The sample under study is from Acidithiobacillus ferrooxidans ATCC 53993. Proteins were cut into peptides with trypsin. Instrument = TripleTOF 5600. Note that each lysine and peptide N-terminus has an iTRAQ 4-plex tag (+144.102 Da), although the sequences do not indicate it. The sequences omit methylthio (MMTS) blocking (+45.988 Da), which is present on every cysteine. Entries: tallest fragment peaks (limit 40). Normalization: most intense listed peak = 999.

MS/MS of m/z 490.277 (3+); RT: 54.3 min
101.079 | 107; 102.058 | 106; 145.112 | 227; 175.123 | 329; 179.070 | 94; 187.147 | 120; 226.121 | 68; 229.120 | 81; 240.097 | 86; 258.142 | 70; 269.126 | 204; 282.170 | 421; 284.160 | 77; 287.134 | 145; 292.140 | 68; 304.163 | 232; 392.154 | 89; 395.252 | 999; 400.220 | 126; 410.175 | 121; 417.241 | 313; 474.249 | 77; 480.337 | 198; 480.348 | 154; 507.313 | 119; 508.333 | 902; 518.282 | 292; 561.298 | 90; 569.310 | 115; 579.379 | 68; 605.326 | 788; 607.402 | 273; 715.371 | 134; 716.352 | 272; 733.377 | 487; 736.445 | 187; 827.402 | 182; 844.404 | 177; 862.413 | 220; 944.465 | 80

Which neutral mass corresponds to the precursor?
Evaluating 3 × (m/z − 1.00728) gives 1467.809 Da.

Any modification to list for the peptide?
None to report.

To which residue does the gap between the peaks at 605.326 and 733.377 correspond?
gap=128.051; residue=glutamine (Q); residue mass=128.059

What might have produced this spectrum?
* HLIVEQSTIER - 99%

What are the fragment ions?
282.170 b1, 287.134 y2-NH3, 304.163 y2, 395.252 b2, 400.220 y3-NH3, 417.241 y3, 480.337 a3, 508.333 b3, 518.282 b8-NH3(2+), 605.326 y5, 607.402 b4, 715.371 y6-H2O, 716.352 y6-NH3, 733.377 y6, 736.445 b5, 844.404 y7-H2O, 862.413 y7, 944.465 y8-NH3

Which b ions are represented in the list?
b1, b2, b3, b4 and b5.

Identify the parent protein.
Glutamate--cysteine ligase (gshA, Q56277), residues 25 to 35.

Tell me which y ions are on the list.
y2, y3, y5, y6 and y7.

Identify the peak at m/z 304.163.
Ion: y2. m/z: 304.163. Corresponds to the last 2 residues (ER), charge 1+.